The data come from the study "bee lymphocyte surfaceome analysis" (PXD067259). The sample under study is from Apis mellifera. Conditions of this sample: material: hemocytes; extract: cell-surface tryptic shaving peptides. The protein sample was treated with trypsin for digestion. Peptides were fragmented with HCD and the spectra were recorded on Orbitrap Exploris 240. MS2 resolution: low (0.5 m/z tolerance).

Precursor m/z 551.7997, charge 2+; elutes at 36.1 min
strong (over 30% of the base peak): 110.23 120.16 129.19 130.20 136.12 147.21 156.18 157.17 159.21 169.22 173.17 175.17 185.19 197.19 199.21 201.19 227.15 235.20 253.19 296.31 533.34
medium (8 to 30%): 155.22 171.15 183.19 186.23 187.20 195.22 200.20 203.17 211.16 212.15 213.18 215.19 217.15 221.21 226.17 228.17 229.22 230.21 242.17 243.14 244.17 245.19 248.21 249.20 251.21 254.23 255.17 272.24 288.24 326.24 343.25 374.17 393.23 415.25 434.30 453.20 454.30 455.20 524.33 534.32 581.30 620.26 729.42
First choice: PEFPVVWTK
Posterior probability: 99%
Share of listed intensity explained: 29%
Peak assignments: [(227.15, "b2"), (199.21, "a2"), (120.16, "imm(F)"), (147.21, "y1"), (129.19, "y1-H2O"), (159.21, "imm(W)"), (533.34, "y4"), (434.30, "y3"), (729.42, "y6"), (248.21, "y2"), (374.17, "b3"), (453.20, "b4-H2O")]